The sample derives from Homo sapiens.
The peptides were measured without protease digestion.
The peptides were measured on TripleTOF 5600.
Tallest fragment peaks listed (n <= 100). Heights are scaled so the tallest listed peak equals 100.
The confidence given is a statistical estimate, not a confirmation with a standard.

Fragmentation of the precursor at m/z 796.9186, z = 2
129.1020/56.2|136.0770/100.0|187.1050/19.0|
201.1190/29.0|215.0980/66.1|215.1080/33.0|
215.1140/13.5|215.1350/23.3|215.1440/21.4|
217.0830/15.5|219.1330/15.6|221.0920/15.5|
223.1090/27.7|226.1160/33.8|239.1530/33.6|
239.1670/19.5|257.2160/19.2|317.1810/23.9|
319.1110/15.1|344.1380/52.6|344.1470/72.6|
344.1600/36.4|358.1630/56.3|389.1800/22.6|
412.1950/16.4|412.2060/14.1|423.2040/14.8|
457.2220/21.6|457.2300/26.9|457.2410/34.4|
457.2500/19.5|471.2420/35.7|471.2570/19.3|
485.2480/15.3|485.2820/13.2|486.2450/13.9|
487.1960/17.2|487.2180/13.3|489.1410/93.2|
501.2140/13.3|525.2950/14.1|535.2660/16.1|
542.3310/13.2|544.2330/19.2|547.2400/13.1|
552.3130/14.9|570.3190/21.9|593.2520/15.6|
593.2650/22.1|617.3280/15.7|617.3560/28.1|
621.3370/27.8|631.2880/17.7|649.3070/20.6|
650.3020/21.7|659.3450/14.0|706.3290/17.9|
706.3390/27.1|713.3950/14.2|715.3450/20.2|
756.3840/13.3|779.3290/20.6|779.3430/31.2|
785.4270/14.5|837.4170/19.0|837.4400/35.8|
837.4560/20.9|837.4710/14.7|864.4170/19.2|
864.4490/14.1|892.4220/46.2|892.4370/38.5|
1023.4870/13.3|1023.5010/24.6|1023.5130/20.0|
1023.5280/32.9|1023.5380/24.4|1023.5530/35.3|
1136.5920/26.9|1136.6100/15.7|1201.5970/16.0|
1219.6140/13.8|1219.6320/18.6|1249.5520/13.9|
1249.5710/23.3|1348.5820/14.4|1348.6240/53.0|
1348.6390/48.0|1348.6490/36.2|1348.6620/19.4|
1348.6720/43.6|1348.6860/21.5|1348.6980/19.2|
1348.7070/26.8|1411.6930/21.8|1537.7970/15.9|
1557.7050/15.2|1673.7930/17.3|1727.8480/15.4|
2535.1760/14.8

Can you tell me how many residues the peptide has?
The peptide has 13 residues.

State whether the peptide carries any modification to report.
No, there is none to report.

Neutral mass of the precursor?
1591.823 Da, obtained as 2 × (m/z − 1.00728).

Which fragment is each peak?
136.0770: immonium Y, 344.1470: b3, 215.0980: b2, 358.1630: DEL internal, 1348.6390: b11, 837.4400: y7, 471.2420: y4-18, 617.3560: y5, 457.2300: b4, 1136.5920: y9, 570.3190: b5, 1023.5130: y8, 187.1050: a2, 535.2660: WGYK internal, 1201.5970: b10-18, 552.3130: b5-18, 1219.6140: b10, 756.3840: b6

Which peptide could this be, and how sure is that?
{"VDELLWGYKDEIL": "firm, 99%"}

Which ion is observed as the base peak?
The signal at m/z 136.0770 corresponds to immonium Y, namely the immonium ion of tyrosine.

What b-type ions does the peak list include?
b2, b3, b4, b5, b6, b10 and b11.

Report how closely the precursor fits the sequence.
Theoretical m/z 796.9140; mass error +5.8 ppm.